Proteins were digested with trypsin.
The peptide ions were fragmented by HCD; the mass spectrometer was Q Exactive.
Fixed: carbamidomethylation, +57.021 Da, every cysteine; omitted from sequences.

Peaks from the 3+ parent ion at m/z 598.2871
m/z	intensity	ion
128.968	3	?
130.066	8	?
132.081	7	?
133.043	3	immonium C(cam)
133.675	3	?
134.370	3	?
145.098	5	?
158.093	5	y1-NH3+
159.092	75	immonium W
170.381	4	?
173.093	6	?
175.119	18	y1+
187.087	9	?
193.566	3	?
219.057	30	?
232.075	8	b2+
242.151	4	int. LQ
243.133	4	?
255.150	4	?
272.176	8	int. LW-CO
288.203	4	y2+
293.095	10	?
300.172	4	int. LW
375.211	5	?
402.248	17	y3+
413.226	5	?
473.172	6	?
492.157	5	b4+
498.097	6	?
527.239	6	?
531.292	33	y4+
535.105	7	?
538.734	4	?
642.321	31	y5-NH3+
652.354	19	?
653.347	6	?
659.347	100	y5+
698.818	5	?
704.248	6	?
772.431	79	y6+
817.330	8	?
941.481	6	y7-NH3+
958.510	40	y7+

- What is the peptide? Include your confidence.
  ACMEETLWLQENIR
ID confidence: 99%

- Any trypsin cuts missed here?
  Zero.